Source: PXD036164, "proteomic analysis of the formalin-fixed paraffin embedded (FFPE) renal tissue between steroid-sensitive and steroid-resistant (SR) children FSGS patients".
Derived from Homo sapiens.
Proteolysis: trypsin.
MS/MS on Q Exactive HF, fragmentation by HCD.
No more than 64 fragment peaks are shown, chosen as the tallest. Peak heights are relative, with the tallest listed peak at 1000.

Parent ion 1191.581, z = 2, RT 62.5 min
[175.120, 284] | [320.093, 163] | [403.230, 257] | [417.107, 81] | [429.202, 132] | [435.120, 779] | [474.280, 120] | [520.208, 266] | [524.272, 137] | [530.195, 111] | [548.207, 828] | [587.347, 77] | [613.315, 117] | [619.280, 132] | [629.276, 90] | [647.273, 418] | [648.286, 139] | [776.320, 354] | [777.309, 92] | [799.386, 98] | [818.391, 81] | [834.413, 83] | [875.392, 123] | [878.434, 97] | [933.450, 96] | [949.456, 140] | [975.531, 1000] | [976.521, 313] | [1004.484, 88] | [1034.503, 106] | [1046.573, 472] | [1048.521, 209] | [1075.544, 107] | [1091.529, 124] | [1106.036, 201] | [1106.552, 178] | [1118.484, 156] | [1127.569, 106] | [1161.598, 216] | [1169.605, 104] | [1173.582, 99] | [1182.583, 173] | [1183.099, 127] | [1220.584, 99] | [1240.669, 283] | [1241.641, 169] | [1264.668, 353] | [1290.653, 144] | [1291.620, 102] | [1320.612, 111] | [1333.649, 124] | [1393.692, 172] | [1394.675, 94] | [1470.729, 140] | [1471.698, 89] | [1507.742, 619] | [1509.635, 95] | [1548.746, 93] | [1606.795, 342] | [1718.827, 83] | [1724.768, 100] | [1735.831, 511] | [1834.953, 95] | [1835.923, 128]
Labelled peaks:
175.120	y1
403.230	y3
587.347	y5
975.531	y8
1046.573	y9
1264.668	y11
1393.692	y12
1507.742	y13
1606.795	y14
1735.831	y15
1834.953	y16
320.093	b2
435.120	b3
548.207	b4
647.273	b5
776.320	b6
875.392	b7
1118.484	b9
1718.827	y15-NH3
417.107	b3-H2O
530.195	b4-H2O
520.208	a4
619.280	a5
1182.583	p-H2O^2
Leading candidate: [+57.0215]-DM[+15.9949]DLVEVNEAFAPQYLAVER
Probability correct: 0.90
Other candidates: none close
Formula: C104H160N26O36S
Calculated mass: 2381.1209 Da
Explained intensity: 60%
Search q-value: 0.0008
Taxon: Homo sapiens
Precursor neutral mass: 2381.147 Da